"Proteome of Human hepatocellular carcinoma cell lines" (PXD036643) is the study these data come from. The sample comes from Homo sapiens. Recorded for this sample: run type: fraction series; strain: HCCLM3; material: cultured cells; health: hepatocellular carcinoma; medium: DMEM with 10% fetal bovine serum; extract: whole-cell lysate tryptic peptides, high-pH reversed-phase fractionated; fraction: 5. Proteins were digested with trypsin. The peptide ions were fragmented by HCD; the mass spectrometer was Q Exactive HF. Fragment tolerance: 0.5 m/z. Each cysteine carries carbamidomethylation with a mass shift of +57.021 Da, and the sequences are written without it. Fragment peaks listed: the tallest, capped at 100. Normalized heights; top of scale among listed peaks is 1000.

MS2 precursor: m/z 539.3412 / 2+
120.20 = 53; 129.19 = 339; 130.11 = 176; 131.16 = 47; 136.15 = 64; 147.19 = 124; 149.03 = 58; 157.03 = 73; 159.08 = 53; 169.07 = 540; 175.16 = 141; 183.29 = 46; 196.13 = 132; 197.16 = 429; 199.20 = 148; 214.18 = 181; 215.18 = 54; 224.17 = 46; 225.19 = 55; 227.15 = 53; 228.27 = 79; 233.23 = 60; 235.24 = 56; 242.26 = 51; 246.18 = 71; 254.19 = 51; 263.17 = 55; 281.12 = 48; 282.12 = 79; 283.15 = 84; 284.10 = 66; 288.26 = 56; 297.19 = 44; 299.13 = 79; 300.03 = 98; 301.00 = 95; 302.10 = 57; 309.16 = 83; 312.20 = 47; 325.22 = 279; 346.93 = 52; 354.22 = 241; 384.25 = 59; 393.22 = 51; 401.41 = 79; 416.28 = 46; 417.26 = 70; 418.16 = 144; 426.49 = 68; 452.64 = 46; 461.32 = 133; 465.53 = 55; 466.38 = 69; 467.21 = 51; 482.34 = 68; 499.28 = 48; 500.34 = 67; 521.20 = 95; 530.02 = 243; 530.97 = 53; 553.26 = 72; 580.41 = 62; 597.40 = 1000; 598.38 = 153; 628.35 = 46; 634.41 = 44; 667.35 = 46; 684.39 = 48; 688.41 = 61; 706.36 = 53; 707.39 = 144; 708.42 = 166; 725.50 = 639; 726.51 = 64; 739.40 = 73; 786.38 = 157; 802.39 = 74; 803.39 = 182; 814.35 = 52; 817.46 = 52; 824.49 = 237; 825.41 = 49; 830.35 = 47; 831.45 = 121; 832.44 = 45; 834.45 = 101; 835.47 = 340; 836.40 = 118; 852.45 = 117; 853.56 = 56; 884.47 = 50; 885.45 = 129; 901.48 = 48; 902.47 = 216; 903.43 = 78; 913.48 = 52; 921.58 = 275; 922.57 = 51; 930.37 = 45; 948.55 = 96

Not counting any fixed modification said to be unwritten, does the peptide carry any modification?
No reportable modification.

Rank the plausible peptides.
GVPVQPVLIR
Est. probability: 95%
Other contenders: GVPVQPVLLR [5%]

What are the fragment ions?
129.19	a2
175.16	y1
254.19	b3
288.26	y2
325.22	a4
384.25	y3-17
401.41	y3
461.32	y8^2
482.34	y4-18
500.34	y4
580.41	y5-17
597.40	y5
598.38	y5+i
708.42	y6-17
725.50	y6
726.51	y6+i
824.49	y7
825.41	y7+i
921.58	y8
922.57	y8+i